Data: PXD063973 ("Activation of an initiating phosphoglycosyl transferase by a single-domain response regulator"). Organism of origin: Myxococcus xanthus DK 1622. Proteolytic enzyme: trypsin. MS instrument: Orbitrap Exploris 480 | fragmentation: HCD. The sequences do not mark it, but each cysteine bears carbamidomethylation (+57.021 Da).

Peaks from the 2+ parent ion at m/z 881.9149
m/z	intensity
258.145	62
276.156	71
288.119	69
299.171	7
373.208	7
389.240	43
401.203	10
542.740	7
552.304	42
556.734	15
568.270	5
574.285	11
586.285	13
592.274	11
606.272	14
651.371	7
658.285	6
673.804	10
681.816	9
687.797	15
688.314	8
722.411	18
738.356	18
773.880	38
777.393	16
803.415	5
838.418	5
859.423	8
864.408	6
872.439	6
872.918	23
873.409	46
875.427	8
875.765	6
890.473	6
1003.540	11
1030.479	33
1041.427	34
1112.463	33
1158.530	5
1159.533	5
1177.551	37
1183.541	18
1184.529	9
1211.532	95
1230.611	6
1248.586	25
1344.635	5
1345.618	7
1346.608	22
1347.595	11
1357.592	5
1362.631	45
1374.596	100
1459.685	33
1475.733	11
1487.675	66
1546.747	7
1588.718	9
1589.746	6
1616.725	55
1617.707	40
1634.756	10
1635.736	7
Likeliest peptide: SEALNAFGNDAVYIEK and a sodium ion in place of a proton (+21.982 Da), position not fixed by the fragments - high, 90%
Protein match: Propionyl-CoA carboxylase, alpha subunit (pccA, Q1DDA2)
Position in protein: 188-203
Taxon: Myxococcus xanthus
Observed mass: 1761.815 Da
Assignments:
258.145	62	y(2)-H2O
276.156	71	y(2)
288.119	69	b(3)
299.171	7	int(ALN)
373.208	7	a(4)
389.240	43	y(3)
401.203	10	b(4)
542.740	7	unassigned
552.304	42	y(4)
556.734	15	unassigned
568.270	5	b(6)-H2O
574.285	11	unassigned
586.285	13	b(6)
592.274	11	unassigned
606.272	14	unassigned
651.371	7	y(5)
658.285	6	unassigned
673.804	10	unassigned
681.816	9	y(12)²⁺
687.797	15	unassigned
688.314	8	unassigned
722.411	18	y(6)
738.356	18	y(13)²⁺
773.880	38	y(14)²⁺
777.393	16	unassigned
803.415	5	unassigned
838.418	5	unassigned
859.423	8	y(7)
864.408	6	unassigned
872.439	6	unassigned
872.918	23	parent-H2O²⁺
873.409	46	parent-NH3²⁺
875.427	8	unassigned
875.765	6	unassigned
890.473	6	unassigned
1003.540	11	unassigned
1030.479	33	y(9)
1041.427	34	b(10)
1112.463	33	b(11)
1158.530	5	unassigned
1159.533	5	y(10)-H2O
1177.551	37	y(10)
1183.541	18	a(12)
1184.529	9	unassigned
1211.532	95	b(12)
1230.611	6	unassigned
1248.586	25	y(11)
1344.635	5	unassigned
1345.618	7	unassigned
1346.608	22	a(13)
1347.595	11	unassigned
1357.592	5	unassigned
1362.631	45	y(12)
1374.596	100	b(13)
1459.685	33	a(14)
1475.733	11	unassigned
1487.675	66	b(14)
1546.747	7	y(14)
1588.718	9	a(15)
1589.746	6	unassigned
1616.725	55	b(15)
1617.707	40	unassigned
1634.756	10	unassigned
1635.736	7	unassigned